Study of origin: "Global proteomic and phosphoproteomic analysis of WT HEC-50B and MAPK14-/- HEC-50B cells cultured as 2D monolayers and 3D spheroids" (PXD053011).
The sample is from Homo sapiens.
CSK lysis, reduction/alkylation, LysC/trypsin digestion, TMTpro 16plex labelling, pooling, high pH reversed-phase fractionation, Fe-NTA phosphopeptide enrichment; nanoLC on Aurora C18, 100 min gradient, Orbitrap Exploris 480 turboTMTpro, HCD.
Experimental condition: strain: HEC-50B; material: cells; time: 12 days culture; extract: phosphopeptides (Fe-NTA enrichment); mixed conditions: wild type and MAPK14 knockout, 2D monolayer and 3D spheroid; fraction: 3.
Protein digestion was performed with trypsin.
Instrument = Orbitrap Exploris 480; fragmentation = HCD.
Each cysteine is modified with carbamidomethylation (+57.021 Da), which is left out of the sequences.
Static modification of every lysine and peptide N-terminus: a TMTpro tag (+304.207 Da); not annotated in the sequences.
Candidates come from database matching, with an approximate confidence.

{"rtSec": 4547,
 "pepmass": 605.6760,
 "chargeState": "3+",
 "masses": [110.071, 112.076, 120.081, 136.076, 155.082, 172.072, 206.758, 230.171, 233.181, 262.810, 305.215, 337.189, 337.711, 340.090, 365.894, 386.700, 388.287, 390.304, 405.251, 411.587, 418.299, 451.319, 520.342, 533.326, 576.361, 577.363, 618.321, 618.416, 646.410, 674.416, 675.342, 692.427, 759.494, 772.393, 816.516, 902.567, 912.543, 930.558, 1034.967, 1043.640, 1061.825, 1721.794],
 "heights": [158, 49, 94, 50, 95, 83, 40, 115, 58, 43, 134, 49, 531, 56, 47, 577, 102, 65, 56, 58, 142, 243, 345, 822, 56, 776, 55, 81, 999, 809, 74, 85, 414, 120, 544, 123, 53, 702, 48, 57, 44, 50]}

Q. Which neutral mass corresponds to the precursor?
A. The calculation (m/z − 1.00728) × 3 returns 1814.006 Da.

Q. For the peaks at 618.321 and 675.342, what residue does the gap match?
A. gap=57.021; residue=glycine (G); residue mass=57.021

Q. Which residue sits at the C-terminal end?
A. The residue is lysine (K).

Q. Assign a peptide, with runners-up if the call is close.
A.
  LDLLGNLPGS[Phospho]K (very likely)

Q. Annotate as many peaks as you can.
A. int PG 155.08, int GN 172.07, whole tag 305.22, y4-98^2 337.71, y4^2 386.70, a1 390.30, b1 418.30, y1 451.32, y2-98 520.34, b2 533.33, y3-98 577.36, y2 618.32, a3 618.42, b3 646.41, y4-98 674.42, y3 675.34, b4 759.49, y4 772.39, b5 816.52, a6 902.57, b6-18 912.54, b6 930.56, b7 1043.64

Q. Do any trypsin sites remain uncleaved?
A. None.

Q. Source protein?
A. Proliferation marker protein Ki-67 (MKI67, P46013), residues 1928 to 1938.

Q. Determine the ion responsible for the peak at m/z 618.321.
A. Ion: y2. m/z: 618.321. Corresponds to the last 2 residues (SK), charge 1+.

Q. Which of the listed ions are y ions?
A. y1, y2, y3 and y4.